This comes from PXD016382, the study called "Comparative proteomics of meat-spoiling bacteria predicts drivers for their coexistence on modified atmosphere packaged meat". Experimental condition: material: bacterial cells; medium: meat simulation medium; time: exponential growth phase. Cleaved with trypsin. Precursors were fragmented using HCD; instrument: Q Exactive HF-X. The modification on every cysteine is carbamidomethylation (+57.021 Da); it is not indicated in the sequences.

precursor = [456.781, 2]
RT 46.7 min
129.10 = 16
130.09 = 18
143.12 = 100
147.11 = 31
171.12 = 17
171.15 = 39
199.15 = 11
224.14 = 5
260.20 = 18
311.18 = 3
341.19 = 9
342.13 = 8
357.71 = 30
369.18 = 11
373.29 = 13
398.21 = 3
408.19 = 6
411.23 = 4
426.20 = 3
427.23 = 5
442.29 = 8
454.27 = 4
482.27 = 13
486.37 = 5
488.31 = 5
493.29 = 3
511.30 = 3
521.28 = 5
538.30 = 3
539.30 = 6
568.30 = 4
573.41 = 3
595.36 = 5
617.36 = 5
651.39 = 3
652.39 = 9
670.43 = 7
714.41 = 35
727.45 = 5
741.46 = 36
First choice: VVPEDLLK [0.99]
Mods: none; Formula: C42H73N9O13; Calculated mass: 911.5328 Da; Bond coverage: 6 of 7; Organism: Brochothrix thermosphacta; Measured neutral mass: 911.547 Da; Stretches of unproven order: none
Labelled peaks: a2+ 171.15, y6+ 714.41, y1+ 147.11, y6++ 357.71, y2+ 260.20, y1-NH3+ 130.09, y1-H2O+ 129.10, y3+ 373.29, b2+ 199.15, int. PED 342.13, y4+ 488.31, y5+ 617.36